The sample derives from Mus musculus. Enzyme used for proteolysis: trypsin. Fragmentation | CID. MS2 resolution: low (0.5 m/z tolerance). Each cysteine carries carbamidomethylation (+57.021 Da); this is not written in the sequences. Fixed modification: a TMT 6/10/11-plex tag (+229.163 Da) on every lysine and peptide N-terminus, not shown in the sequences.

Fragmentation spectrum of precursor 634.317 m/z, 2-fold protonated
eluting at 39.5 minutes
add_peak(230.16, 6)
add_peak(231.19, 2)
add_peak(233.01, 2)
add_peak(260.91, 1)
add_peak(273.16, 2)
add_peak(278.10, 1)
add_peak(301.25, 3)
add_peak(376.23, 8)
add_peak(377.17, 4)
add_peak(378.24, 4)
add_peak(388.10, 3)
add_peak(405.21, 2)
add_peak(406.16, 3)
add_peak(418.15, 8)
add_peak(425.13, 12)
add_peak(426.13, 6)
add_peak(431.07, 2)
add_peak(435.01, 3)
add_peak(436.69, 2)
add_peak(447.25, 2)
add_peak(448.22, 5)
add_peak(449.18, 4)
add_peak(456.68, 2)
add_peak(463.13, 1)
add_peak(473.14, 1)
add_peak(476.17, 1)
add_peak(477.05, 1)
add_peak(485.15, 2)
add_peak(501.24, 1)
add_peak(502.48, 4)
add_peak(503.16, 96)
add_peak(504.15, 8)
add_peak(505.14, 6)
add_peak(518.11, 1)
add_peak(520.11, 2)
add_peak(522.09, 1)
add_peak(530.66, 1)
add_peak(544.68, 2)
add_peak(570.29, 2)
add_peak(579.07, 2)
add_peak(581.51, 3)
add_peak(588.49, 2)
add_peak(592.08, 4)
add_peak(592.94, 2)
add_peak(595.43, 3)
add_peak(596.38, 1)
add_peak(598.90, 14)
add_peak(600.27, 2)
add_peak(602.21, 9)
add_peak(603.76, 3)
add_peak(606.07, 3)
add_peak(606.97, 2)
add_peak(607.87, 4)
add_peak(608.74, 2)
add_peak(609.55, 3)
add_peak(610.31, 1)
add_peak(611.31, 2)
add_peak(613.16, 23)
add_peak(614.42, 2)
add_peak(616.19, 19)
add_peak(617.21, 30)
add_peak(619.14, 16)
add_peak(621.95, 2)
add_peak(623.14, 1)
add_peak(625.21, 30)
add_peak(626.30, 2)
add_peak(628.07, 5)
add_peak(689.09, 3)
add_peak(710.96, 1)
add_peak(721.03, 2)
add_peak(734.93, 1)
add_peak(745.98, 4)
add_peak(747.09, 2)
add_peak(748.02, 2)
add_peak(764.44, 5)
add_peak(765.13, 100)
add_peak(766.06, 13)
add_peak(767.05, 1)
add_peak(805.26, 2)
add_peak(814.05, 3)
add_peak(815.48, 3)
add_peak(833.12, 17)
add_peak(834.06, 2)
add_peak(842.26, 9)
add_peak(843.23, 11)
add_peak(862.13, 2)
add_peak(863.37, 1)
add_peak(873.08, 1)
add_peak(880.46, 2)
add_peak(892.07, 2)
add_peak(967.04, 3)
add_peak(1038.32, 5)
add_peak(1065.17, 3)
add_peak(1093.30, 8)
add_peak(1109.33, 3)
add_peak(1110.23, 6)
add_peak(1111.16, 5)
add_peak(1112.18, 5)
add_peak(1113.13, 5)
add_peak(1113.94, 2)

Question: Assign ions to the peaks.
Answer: 765.13 y6 | 503.16 b3 | 625.21 precursor-H2O^2 | 833.12 b6 | 766.06 y6 iso1 | 1093.30 b8 | 418.15 y3-NH3 | 689.09 b4 | 388.10 b2 | 435.01 y3 | 834.06 b6 iso1 | 579.07 y5

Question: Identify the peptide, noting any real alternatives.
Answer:
1. ASDWGSPYR [confident]

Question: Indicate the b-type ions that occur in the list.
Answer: b2, b3, b4, b6 and b8.

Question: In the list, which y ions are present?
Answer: y3, y5 and y6.